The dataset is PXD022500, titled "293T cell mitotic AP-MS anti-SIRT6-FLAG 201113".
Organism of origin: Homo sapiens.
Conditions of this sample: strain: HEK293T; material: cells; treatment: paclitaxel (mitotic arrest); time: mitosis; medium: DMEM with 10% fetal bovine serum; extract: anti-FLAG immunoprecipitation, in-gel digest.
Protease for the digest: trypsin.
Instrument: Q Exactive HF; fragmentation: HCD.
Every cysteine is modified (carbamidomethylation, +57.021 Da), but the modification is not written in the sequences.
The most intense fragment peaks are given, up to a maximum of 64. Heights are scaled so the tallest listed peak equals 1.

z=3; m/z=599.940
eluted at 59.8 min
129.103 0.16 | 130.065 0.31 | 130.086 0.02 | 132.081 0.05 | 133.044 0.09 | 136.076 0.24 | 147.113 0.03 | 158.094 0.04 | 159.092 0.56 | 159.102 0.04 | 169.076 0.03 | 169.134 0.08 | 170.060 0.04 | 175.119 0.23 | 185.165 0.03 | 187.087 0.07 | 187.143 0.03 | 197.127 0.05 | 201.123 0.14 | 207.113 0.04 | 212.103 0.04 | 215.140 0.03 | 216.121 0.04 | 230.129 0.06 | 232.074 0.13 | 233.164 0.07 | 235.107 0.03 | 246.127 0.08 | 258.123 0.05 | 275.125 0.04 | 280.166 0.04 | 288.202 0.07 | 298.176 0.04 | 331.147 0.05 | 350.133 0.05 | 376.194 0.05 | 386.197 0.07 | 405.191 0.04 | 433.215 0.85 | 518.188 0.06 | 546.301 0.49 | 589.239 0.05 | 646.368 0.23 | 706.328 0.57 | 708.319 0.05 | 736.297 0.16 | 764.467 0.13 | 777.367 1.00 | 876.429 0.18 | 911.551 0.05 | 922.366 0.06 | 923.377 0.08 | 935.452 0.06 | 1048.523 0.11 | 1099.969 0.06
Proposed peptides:
1. WAFSDEWVACLGSNR	99%
PTMs: only the fixed ones; Monoisotopic mass: 1796.7941 Da; Share of listed intensity explained: 64%; From protein: Gem-associated protein 4 (GEMIN4, P57678); Residues: 431-445; Organism: Homo sapiens; Measured neutral mass: 1796.798 Da; Order not fixed by the main ion series: W1-A2, S4-E6, S13-N14
Fragment ions: 133.04 imm C(cam) | 158.09 y1-NH3 | 159.09 imm W | 175.12 y1 | 207.11 internal-FS-CO | 230.13 a2 | 232.07 internal-AC | 235.11 internal-FS | 258.12 b2 | 350.13 internal-FSD | 376.19 y3 | 405.19 b3 | 433.22 y4 | 518.19 internal-SDEW | 546.30 y5 | 589.24 b5-H2O | 706.33 y6 | 736.30 b6 | 777.37 y7 | 876.43 y8 | 922.37 b7